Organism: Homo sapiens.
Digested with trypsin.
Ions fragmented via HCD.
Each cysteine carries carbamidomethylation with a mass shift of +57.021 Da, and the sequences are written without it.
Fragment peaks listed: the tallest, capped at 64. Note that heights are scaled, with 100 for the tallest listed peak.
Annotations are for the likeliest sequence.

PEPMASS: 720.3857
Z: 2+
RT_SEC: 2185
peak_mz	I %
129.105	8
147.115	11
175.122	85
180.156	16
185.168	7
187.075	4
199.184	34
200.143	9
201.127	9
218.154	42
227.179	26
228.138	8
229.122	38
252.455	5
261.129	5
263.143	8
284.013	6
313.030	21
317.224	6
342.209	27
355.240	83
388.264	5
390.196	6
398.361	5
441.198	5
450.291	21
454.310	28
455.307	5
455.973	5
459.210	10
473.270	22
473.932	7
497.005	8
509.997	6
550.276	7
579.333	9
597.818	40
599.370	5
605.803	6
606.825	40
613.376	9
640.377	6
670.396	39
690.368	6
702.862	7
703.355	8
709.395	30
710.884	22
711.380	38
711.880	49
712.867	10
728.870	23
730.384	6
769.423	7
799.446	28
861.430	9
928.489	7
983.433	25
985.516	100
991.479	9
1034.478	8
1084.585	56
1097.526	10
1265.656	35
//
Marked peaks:
129.105	y1-H2O
147.115	y1
187.075	int(GE)
199.184	a2
200.143	y2-H2O
201.127	y2-NH3
218.154	y2
227.179	b2
228.138	int(QV)
317.224	y3
355.240	b3
388.264	y4
454.310	b4
597.818	y12-H2O(2+)
606.825	y12(2+)
613.376	y6
640.377	b6
670.396	y7
769.423	b7
799.446	y8
928.489	y9
985.516	y10
1084.585	y11
First choice: LLQVGEEGPQAVAK as its M+1 isotope - 90%
Monoisotopic mass: 1437.7827 Da
Share of listed intensity explained: 49%
Backbone bonds with an ion: 11 of 13
Protein match: Separin (ESPL1, Q14674)
Position in protein: 300-313
Measured neutral mass: 1438.757 Da (M+1 peak)
Residues whose order the peaks leave open: P9-Q10